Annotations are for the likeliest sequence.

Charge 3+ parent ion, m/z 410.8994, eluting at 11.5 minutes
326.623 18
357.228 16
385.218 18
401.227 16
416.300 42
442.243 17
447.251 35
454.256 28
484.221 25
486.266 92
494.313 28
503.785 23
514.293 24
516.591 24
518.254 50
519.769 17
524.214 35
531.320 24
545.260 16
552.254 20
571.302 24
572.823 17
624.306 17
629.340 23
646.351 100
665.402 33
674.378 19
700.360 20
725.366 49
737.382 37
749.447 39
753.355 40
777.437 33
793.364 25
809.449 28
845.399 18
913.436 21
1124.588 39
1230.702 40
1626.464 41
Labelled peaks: 416.300 y3 +IRK, 531.320 y4 +D, 646.351 y5 +D, 385.218 b3 +S[Formyl]RL, 486.266 b4 +T, 700.360 b6 +VD, 514.293 y4-NH3
Peptide call: S[Formyl]RLTVDDIRK (0.35) / SRLT[Formyl]VDDIRK (0.10) / [Formyl]-SRLTVDDIRK (0.10)
Too few site-determining ions to place the modification firmly.

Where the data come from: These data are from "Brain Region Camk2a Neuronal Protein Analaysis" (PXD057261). The sample comes from Mus musculus. The enzyme used for digestion was trypsin. Instrument for these spectra: timsTOF Pro.